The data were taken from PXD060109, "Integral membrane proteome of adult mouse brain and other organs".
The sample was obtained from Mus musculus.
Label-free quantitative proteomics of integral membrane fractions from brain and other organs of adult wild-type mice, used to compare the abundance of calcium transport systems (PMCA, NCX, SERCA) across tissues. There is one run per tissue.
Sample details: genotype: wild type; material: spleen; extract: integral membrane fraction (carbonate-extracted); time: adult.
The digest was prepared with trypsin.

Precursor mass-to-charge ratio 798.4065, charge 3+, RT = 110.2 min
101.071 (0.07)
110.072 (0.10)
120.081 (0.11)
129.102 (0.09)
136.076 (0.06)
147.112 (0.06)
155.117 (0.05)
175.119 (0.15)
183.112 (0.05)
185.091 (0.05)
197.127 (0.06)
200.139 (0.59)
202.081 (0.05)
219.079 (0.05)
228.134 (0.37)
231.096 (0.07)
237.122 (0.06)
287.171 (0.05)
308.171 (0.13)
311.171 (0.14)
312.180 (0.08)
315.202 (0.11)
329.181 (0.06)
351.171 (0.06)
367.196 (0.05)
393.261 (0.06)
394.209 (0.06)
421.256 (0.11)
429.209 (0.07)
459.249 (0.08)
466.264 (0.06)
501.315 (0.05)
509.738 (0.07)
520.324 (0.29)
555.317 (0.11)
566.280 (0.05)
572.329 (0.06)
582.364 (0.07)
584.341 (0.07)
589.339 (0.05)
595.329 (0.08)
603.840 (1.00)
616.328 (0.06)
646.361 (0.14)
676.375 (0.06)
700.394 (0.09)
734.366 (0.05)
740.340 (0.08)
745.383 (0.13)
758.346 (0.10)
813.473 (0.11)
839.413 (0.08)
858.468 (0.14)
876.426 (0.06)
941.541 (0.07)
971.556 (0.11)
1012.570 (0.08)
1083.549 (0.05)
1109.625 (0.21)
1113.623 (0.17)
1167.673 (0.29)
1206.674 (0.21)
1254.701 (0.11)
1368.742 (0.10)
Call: LGHLVC(+47.98)SVQSDPPAQLQLFHR 0.90
Modifications: trioxidation on C6
Mass error: +0.8 ppm
Explained intensity: 60%
Cleavages seen: 15 of 20
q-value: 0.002
Precursor neutral mass: 2392.198 Da
Peak assignments:
101.071 (0.07) immonium Q
110.072 (0.10) immonium H
120.081 (0.11) immonium F
129.102 (0.09) ?
136.076 (0.06) ?
147.112 (0.06) ?
155.117 (0.05) ?
175.119 (0.15) y1
183.112 (0.05) ?
185.091 (0.05) ?
197.127 (0.06) ?
200.139 (0.59) int VQ-CO
202.081 (0.05) ?
219.079 (0.05) ?
228.134 (0.37) int VQ
231.096 (0.07) ?
237.122 (0.06) ?
287.171 (0.05) ?
308.171 (0.13) b3
311.171 (0.14) ?
312.180 (0.08) y2
315.202 (0.11) ?
329.181 (0.06) ?
351.171 (0.06) ?
367.196 (0.05) ?
393.261 (0.06) a4
394.209 (0.06) int PPAQ
421.256 (0.11) b4
429.209 (0.07) b8++
459.249 (0.08) y3
466.264 (0.06) ?
501.315 (0.05) ?
509.738 (0.07) ?
520.324 (0.29) b5
555.317 (0.11) y9++
566.280 (0.05) ?
572.329 (0.06) y4
582.364 (0.07) ?
584.341 (0.07) ?
589.339 (0.05) ?
595.329 (0.08) y10-NH3++
603.840 (1.00) y10++
616.328 (0.06) ?
646.361 (0.14) ?
676.375 (0.06) ?
700.394 (0.09) y5
734.366 (0.05) ?
740.340 (0.08) b7-H2O
745.383 (0.13) ?
758.346 (0.10) b7
813.473 (0.11) y6
839.413 (0.08) b8-H2O
858.468 (0.14) ?
876.426 (0.06) ?
941.541 (0.07) y7
971.556 (0.11) ?
1012.570 (0.08) y8
1083.549 (0.05) ?
1109.625 (0.21) y9
1113.623 (0.17) ?
1167.673 (0.29) ?
1206.674 (0.21) y10
1254.701 (0.11) ?
1368.742 (0.10) ?